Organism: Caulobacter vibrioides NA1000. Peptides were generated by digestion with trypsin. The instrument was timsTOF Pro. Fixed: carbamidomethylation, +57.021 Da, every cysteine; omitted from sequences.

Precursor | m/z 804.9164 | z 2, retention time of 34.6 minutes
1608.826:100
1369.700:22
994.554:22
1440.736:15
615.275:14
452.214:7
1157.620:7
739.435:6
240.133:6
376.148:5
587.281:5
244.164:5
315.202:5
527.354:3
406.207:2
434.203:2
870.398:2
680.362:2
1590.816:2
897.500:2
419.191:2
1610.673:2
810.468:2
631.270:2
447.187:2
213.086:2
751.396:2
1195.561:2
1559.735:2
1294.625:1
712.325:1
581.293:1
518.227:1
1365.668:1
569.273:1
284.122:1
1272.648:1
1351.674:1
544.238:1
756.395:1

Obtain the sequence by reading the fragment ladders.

Neutral precursor mass: 1607.818 Da, from m/z 804.9164 at charge 2+.

Reading the y ions from the C-terminus, with water plus a proton (19.018) as the start:
y2 244.164: +225.146 = tentatively K + P, order unknown
y3 315.202: +71.038 = A
y5 527.354: +212.152 = tentatively L/I + V, order unknown
y7 739.435: +212.081 = tentatively D + P, order unknown
y8 810.468: +71.033 = A
y9 897.500: +87.032 = S
y10 994.554: +97.054 = P
y11 1157.620: +163.066 = Y
y12 1272.648: +115.028 = D
y13 1369.700: +97.052 = P
y14 1440.736: +71.036 = A
Beyond the last y ion, up to the whole peptide (MH+): 168.09 = tentatively A + P, order unknown

b series, N-terminal residue first, counted from a proton (1.007):
b? 240.133: +239.126 = a gap that this step does not resolve
b? 452.214: +212.081 = tentatively D + P, order unknown
b? 615.275: +163.061 = Y
b? 712.325: +97.050 = P
b? 870.398: +158.073 = tentatively A + S, or G + T, order unknown
b? 1195.561: +325.163 = a gap that this step does not resolve
b? 1294.625: +99.064 = V
b? 1365.668: +71.043 = A
How far from the last b ion to MH+ minus water? 225.15 = tentatively K + P, order unknown

From b 1195.561, y 527.354 and the neutral mass: 113.08 = L/I

So far the sequence reads <168.09>APDYPSA<212.081>LVA<225.146>, with masses in place of the unread parts. Any L could be I.

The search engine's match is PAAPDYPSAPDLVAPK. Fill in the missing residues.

PA accounts for the 168.09 gap (calc. 168.090).
PD accounts for the 212.081 gap (calc. 212.080).
PK accounts for the 225.146 gap (calc. 225.148).
Its calculated mass is 1607.820 Da, and the precursor gives 1607.818.

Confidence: very high, 99%
Ion assignments: y2 = 244.164; y3 = 315.202; y5 = 527.354; y7 = 739.435; y8 = 810.468; y9 = 897.500; y10 = 994.554; y11 = 1157.620; y12 = 1272.648; y13 = 1369.700; y14 = 1440.736; y15++ = 756.395; b3 = 240.133; b5 = 452.214; b6 = 615.275; b7 = 712.325; b9 = 870.398; b12 = 1195.561; b13 = 1294.625; b14 = 1365.668; y13-H2O = 1351.674; b5-H2O = 434.203; a6 = 587.281; p = 1608.826; internal PD = 213.086; internal APD = 284.122; internal PDY = 376.148; internal YPSA = 419.191; internal APDY = 447.187; internal PSAPDL = 581.293; internal PDYPSA = 631.270